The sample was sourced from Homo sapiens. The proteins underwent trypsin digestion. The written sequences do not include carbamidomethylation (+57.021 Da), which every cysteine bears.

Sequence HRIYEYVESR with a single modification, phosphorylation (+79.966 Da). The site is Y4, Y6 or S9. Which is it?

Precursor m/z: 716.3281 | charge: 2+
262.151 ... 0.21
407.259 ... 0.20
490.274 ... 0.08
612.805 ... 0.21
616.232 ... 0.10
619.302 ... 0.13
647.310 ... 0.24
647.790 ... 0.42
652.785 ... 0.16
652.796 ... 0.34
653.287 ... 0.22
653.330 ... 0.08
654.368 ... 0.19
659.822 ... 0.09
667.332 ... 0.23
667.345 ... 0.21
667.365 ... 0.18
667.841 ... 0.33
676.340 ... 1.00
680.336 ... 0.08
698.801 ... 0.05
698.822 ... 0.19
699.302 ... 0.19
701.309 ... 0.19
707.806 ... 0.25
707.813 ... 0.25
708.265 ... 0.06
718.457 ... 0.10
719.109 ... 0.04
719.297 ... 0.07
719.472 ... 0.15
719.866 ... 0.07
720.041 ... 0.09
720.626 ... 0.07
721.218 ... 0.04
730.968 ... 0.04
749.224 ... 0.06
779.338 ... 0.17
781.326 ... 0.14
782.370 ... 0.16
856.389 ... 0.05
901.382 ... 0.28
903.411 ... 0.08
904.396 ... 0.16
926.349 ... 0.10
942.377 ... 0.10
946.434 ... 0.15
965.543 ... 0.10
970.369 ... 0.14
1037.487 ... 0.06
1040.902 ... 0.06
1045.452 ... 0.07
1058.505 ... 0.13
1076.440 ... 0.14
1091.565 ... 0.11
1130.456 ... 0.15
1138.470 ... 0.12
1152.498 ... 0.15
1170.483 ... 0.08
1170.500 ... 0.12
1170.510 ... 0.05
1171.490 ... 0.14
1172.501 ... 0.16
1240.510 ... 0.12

When tested against y5 at 653.330, b5 at 779.338 and y6 at 782.370, the placement at Y4 holds and the placement at Y6 does not. Judged by y2 at 262.151, b5 at 779.338 and y6 at 782.370, the fit is to Y4 and not to S9. The modification sits at Y4, so the peptide is HRIY(+79.97)EYVESR.

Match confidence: 0.99
Fragment matches:
647.790	y9^2
707.813	precursor-NH3^2
667.332	precursor-H3PO4^2
262.151	y2
407.259	b3
779.338	b5
782.370	y6
1152.498	b8-H2O
1240.510	b9-NH3
1138.470	y8
1170.500	b8
942.377	b6
653.330	y5